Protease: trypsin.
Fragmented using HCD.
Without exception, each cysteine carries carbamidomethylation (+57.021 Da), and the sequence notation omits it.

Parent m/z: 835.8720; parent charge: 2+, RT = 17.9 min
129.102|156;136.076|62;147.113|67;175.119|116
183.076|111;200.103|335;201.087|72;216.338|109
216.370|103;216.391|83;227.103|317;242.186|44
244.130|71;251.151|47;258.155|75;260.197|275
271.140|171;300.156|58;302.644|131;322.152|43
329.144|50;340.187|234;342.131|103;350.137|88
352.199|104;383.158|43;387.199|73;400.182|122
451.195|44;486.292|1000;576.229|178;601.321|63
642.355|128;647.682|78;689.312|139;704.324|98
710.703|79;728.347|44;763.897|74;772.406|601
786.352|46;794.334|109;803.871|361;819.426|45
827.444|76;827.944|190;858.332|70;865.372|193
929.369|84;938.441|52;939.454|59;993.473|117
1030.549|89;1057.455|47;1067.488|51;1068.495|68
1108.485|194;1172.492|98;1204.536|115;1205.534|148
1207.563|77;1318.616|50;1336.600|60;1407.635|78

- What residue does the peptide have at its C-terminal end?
  R = arginine.

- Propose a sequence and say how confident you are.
  AQAEVDKAYEDEM[Oxidation]R
Estimated probability: 99%

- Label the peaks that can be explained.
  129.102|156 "?";136.076|62 "immonium Y";147.113|67 "?";175.119|116 "y1+"
183.076|111 "b2-NH3+";200.103|335 "b2+";201.087|72 "?";216.338|109 "?"
216.370|103 "?";216.391|83 "?";227.103|317 "?";242.186|44 "?"
244.130|71 "?";251.151|47 "?";258.155|75 "y2-CH4SO+";260.197|275 "?"
271.140|171 "b3+";300.156|58 "?";302.644|131 "?";322.152|43 "y2+"
329.144|50 "?";340.187|234 "?";342.131|103 "?";350.137|88 "?"
352.199|104 "?";383.158|43 "b4-NH3+";387.199|73 "y3-CH4SO+";400.182|122 "b4+"
451.195|44 "y3+";486.292|1000 "?";576.229|178 "?";601.321|63 "?"
642.355|128 "?";647.682|78 "?";689.312|139 "?";704.324|98 "?"
710.703|79 "?";728.347|44 "?";763.897|74 "?";772.406|601 "?"
786.352|46 "?";794.334|109 "y6-CH4SO+";803.871|361 "prec-CH4SO++";819.426|45 "?"
827.444|76 "?";827.944|190 "?";858.332|70 "y6+";865.372|193 "y7-CH4SO+"
929.369|84 "y7+";938.441|52 "?";939.454|59 "?";993.473|117 "?"
1030.549|89 "?";1057.455|47 "y8+";1067.488|51 "?";1068.495|68 "?"
1108.485|194 "y9-CH4SO+";1172.492|98 "y9+";1204.536|115 "?";1205.534|148 "?"
1207.563|77 "y10-CH4SO+";1318.616|50 "?";1336.600|60 "y11-CH4SO+";1407.635|78 "y12-CH4SO+"